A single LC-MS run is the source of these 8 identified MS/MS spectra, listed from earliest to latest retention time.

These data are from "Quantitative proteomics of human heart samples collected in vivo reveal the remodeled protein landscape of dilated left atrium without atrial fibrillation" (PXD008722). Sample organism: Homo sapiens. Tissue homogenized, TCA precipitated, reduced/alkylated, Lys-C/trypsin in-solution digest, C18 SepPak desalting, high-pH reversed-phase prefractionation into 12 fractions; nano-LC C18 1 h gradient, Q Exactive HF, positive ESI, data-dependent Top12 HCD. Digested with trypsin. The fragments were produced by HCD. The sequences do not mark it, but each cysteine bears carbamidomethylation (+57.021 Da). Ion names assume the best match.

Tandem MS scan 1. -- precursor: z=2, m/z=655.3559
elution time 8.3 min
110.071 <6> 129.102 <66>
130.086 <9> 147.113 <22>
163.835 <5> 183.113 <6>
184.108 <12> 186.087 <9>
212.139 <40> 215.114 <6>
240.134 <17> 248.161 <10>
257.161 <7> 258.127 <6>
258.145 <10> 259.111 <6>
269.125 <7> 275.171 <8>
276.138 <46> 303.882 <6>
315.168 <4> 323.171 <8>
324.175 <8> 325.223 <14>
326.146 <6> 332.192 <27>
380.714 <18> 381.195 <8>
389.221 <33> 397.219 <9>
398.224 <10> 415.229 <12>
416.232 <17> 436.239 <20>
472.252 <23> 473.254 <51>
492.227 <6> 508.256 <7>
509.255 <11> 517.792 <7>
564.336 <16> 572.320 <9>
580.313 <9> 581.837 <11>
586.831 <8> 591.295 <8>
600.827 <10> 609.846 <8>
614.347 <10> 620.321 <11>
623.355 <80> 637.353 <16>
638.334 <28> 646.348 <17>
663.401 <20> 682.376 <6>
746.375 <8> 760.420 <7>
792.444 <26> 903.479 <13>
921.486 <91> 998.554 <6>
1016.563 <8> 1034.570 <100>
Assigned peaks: 1034.570 is y9; 921.486 is y8; 623.355 is p-CH4SO^2+; 129.102 is y1-H2O; 276.138 is b2; 212.139 is b2-CH4SO; 389.221 is b3; 792.444 is y7; 472.252 is b8-H2O^2+; 147.113 is y1; 436.239 is y4; 663.401 is y6; 646.348 is p-H2O^2+; 564.336 is y5; 325.223 is b3-CH4SO; 903.479 is y8-H2O; 581.837 is y10^2+; 248.161 is y2; 130.086 is y1-NH3; 1016.563 is y9-H2O; 746.375 is b6; 517.792 is y9^2+; 259.111 is b2-NH3; 682.376 is b6-CH4SO; 258.127 is b2-H2O; 998.554 is b9-CH4SO
Possible peptides:
1) M[+15.9949]KIEEVKSTTK (almost certain, 99%)
Modifications: oxidation on M1
Backbone bonds with an ion: 9 of 10
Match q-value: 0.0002
Measured neutral mass: 1308.697 Da

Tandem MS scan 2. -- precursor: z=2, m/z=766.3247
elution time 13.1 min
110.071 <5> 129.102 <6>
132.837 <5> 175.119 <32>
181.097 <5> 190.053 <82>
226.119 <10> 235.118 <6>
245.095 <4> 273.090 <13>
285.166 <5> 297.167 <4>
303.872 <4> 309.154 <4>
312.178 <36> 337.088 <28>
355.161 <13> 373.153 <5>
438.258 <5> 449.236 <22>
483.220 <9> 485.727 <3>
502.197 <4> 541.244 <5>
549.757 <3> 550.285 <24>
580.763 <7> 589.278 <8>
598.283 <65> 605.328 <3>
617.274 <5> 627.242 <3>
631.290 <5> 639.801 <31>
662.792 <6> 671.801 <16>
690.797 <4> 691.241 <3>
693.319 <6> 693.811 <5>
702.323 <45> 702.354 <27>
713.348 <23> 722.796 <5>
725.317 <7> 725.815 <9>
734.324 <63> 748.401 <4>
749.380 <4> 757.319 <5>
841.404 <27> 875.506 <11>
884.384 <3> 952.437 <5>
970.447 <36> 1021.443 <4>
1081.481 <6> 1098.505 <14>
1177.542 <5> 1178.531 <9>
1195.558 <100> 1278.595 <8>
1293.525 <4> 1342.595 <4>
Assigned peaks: 1195.558 is y9; 190.053 is b1; 598.283 is y9^2+; 734.324 is p-CH4SO^2+; 970.447 is y7; 312.178 is y2; 175.119 is y1; 639.801 is y10-CH4SO^2+; 337.088 is b2; 841.404 is y6; 550.285 is y4; 713.348 is y5; 449.236 is y3; 671.801 is y10^2+; 1098.505 is y8; 273.090 is b2-CH4SO; 355.161 is internal PQE; 226.119 is internal PQ; 483.220 is internal PQEQ; 1178.531 is y9-NH3; 589.278 is y9-H2O^2+; 1278.595 is y10-CH4SO; 662.792 is y10-H2O^2+; 1081.481 is y8-NH3; 541.244 is y8-NH3^2+; 373.153 is internal M[+15.9949]PQ; 1177.542 is y9-H2O; 110.071 is immonium H; 952.437 is y7-H2O; 757.319 is p-H2O^2+; 245.095 is internal M[+15.9949]P; 1342.595 is y10; 1293.525 is b10-CH4SO; 502.197 is internal M[+15.9949]PQE; 691.241 is b5; 549.757 is y8^2+; 627.242 is b5-CH4SO; 485.727 is y7^2+
Possible peptides:
1) [+42.0106]-M[+15.9949]M[+15.9949]PQEQYTHHR (almost certain, 99%)
Modifications: acetylation on the N-terminus, oxidation on M1 and oxidation on M2
Backbone bonds with an ion: 10 of 10
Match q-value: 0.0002
Measured neutral mass: 1530.635 Da

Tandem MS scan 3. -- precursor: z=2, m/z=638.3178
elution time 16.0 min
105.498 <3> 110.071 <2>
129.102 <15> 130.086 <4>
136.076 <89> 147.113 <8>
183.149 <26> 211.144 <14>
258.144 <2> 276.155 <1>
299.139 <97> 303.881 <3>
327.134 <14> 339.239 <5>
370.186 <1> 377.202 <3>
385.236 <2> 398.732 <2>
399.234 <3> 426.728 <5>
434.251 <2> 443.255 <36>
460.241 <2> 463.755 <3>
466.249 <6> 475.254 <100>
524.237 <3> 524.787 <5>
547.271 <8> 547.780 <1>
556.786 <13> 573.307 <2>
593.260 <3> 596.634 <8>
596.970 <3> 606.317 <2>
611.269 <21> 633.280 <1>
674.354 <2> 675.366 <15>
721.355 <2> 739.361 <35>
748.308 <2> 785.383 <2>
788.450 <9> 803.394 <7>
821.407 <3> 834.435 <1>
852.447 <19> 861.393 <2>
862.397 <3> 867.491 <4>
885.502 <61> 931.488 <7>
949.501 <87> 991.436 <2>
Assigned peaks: 475.254 is y8^2+; 299.139 is a2; 136.076 is immonium Y; 949.501 is y8; 885.502 is y8-CH4SO; 443.255 is y8-CH4SO^2+; 739.361 is y6; 183.149 is internal PL-CO; 611.269 is y5; 852.447 is y7; 129.102 is y1-H2O; 675.366 is y6-CH4SO; 327.134 is b2; 211.144 is internal PL; 556.786 is y9^2+; 788.450 is y7-CH4SO; 547.271 is y5-CH4SO; 147.113 is y1; 931.488 is y8-H2O; 466.249 is y8-H2O^2+; 339.239 is internal PLK; 524.787 is y9-CH4SO^2+; 426.728 is y7^2+; 130.086 is y1-NH3; 593.260 is y5-H2O; 524.237 is y4; 377.202 is y3; 606.317 is p-CH4SO^2+; 721.355 is y6-H2O; 258.144 is y2-H2O; 674.354 is internal PLKSM[+15.9949]T; 460.241 is y4-CH4SO; 573.307 is internal PLKSM[+15.9949]; 370.186 is y6^2+; 547.780 is y9-H2O^2+; 834.435 is y7-H2O; 276.155 is y2
Possible peptides:
1) YYPLKSM[+15.9949]TEK (almost certain, 99%)
Modifications: oxidation on M7
Backbone bonds with an ion: 9 of 9
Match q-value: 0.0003
Measured neutral mass: 1274.621 Da

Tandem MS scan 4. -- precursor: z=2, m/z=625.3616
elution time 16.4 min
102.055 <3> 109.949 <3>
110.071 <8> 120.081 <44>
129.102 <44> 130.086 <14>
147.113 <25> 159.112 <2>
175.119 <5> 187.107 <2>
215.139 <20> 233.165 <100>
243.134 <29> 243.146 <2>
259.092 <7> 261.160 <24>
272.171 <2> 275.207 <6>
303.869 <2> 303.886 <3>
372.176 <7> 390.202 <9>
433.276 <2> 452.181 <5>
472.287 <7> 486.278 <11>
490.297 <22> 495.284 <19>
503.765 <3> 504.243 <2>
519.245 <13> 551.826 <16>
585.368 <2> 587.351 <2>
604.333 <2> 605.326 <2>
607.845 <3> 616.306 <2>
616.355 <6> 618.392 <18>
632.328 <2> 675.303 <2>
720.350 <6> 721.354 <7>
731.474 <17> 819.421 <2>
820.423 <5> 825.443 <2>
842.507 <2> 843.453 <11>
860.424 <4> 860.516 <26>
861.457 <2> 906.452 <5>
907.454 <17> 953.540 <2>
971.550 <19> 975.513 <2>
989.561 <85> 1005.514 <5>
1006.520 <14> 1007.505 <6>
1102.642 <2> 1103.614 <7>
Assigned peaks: 233.165 is a2; 989.561 is y9; 120.081 is immonium F; 129.102 is y1-H2O; 243.134 is internal IE; 860.516 is y8; 147.113 is y1; 261.160 is b2; 490.297 is y5; 215.139 is internal IE-CO; 971.550 is y9-H2O; 495.284 is y9^2+; 618.392 is y6; 731.474 is y7; 551.826 is y10^2+; 130.086 is y1-NH3; 519.245 is b4; 486.278 is y9-H2O^2+; 390.202 is b3; 1103.614 is b10; 259.092 is internal EE; 472.287 is y5-H2O; 372.176 is internal IEE; 616.355 is p-H2O^2+; 275.207 is y2; 102.055 is immonium E; 632.328 is b5; 604.333 is a5; 1102.642 is y10; 842.507 is y8-H2O; 433.276 is y4; 975.513 is b9; 243.146 is b2-H2O
Possible peptides:
1) FIEELKGGTKK (almost certain, 99%)
Modifications: none
Backbone bonds with an ion: 9 of 10
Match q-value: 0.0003
Measured neutral mass: 1248.709 Da

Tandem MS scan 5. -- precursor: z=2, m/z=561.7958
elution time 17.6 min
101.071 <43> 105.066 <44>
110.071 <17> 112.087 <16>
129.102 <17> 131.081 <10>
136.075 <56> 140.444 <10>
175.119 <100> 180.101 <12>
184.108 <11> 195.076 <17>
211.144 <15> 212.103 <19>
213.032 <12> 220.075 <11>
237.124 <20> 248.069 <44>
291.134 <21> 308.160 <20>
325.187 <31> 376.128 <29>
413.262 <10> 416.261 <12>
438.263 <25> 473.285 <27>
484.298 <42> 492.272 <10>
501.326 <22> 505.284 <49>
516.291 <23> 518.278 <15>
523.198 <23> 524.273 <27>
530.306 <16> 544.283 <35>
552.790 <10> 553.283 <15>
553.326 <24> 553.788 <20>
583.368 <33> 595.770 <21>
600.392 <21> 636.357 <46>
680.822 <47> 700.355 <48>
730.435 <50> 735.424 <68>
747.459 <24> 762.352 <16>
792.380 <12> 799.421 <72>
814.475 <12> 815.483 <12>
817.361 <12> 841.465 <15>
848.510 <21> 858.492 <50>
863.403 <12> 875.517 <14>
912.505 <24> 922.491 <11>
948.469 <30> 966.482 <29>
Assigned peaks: 175.119 is y1; 730.435 is y6-NH3; 858.492 is y7-NH3; 248.069 is b2; 101.071 is immonium Q; 484.298 is y4-NH3; 583.368 is y5-NH3; 948.469 is b8; 376.128 is b3; 438.263 is y7^2+; 747.459 is y6; 523.198 is b4; 501.326 is y4; 600.392 is y5; 553.788 is p-NH3^2+ 13C; 112.087 is immonium R-NH3; 553.283 is p-NH3^2+; 518.278 is y8^2+; 875.517 is y7; 220.075 is a2; 413.262 is y3-NH3; 552.790 is p-H2O^2+
Possible peptides:
1) SCQFVAVRR (almost certain, 99%)
Modifications: only the fixed ones
Backbone bonds with an ion: 6 of 8
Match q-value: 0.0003
Measured neutral mass: 1121.577 Da

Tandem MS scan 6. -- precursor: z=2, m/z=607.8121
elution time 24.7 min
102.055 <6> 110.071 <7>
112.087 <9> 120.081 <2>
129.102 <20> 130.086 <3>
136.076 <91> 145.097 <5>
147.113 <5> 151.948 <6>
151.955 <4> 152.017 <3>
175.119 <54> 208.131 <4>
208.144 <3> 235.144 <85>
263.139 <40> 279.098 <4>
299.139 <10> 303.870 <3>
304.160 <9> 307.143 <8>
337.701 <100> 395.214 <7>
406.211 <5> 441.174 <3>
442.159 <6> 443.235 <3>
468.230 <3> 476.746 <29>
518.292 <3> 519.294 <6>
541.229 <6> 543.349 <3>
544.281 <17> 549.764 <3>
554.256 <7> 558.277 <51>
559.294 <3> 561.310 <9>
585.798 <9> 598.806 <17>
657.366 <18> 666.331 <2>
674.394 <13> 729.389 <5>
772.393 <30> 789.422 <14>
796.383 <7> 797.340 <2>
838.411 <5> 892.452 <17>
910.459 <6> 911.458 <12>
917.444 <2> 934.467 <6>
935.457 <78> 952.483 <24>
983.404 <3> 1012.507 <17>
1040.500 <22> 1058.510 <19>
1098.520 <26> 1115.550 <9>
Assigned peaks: 337.701 is y5^2+; 136.076 is immonium Y; 235.144 is a2; 935.457 is y7-NH3; 175.119 is y1; 558.277 is y8^2+; 263.139 is b2; 772.393 is y6-NH3; 476.746 is y7^2+; 1098.520 is y8-NH3; 952.483 is y7; 1040.500 is b8; 657.366 is y5-NH3; 598.806 is p-H2O^2+; 544.281 is y4-NH3; 1012.507 is a8; 789.422 is y6; 674.394 is y5; 911.458 is b7; 304.160 is y2; 561.310 is y4; 1115.550 is y8; 112.087 is immonium R-NH3; 395.214 is y6^2+; 102.055 is immonium E; 541.229 is b4; 934.467 is y7-H2O; 442.159 is internal YYD; 279.098 is internal YD; 549.764 is y8-NH3^2+; 443.235 is y3-NH3; 468.230 is y7-NH3^2+
Possible peptides:
1) VYYDLTRER (almost certain, 99%)
Modifications: none
Backbone bonds with an ion: 7 of 8
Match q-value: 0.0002
Measured neutral mass: 1213.610 Da
Probably co-isolated: SSEHINEGETAM[+15.9949]LVCK [z=3] - 147.113 is y1; 307.143 is y2; 406.211 is y3; 441.174 is b4; 519.294 is y4; 554.256 is b5; 666.331 is y5; 797.340 is b7; 838.411 is y7; 983.404 is b9

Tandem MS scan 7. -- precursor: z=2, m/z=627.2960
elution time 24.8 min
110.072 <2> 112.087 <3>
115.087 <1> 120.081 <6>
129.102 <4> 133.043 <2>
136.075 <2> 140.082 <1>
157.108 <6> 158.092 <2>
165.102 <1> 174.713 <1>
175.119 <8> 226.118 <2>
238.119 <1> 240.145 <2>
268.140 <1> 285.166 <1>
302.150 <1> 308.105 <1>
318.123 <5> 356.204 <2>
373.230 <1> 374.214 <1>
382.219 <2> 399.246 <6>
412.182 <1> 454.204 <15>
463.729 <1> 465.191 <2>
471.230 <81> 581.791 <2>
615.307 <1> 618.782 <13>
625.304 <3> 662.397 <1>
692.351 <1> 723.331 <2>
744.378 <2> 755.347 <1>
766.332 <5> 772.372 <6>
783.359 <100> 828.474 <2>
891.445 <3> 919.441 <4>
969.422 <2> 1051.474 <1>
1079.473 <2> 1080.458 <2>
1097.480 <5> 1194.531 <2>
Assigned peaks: 783.359 is y6; 471.230 is b4; 454.204 is b4-NH3; 618.782 is p-NH3^2+; 175.119 is y1; 772.372 is b7; 157.108 is y1-H2O; 120.081 is immonium F; 1097.480 is y9; 318.123 is y2-NH3; 766.332 is y6-NH3; 919.441 is b8; 891.445 is a8; 112.087 is immonium R-NH3; 625.304 is b6; 465.191 is y3-NH3; 133.043 is immonium C(cam); 744.378 is a7; 969.422 is y8; 1079.473 is b9; 356.204 is b3; 158.092 is y1-NH3; 1080.458 is y9-NH3; 308.105 is internal FC; 302.150 is internal PGF; 1051.474 is a9; 268.140 is b2-NH3; 412.182 is internal QADP; 755.347 is b7-NH3; 285.166 is b2
Possible peptides:
1) RQADPGFFCR (almost certain, 99%)
Modifications: only the fixed ones
Backbone bonds with an ion: 8 of 9
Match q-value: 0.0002
Measured neutral mass: 1252.577 Da

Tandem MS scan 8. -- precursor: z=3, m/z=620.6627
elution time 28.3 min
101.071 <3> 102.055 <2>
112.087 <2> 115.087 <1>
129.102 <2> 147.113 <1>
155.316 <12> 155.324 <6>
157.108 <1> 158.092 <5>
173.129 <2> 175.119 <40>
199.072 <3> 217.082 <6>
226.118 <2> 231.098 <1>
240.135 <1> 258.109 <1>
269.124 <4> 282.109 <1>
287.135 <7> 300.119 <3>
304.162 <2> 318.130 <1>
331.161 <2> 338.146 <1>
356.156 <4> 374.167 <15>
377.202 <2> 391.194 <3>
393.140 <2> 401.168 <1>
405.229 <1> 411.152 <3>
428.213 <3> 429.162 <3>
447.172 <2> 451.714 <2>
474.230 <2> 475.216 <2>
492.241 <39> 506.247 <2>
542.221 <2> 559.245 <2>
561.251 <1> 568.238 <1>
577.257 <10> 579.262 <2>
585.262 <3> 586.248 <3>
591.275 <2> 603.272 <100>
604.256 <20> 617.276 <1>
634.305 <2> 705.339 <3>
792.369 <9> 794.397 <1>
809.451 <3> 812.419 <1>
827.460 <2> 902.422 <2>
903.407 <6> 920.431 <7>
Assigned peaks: 792.369 is y7; 920.431 is y8; 903.407 is y8-NH3; 101.071 is a1; 705.339 is y6; 809.451 is b7-H2O; 827.460 is b7; 377.202 is y3; 451.714 is y8-H2O^2+; 102.055 is immonium E; 902.422 is y8-H2O; 506.247 is y4; 634.305 is y5; 129.102 is y1-H2O; 240.135 is b2-NH3; 405.229 is b7-H2O^2+; 617.276 is y5-NH3; 147.113 is y1
Possible peptides:
1) QKLLEQSIQSAQETEK (highly likely, 90%)
Modifications: none
Backbone bonds with an ion: 8 of 15
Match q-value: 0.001
Measured neutral mass: 1858.966 Da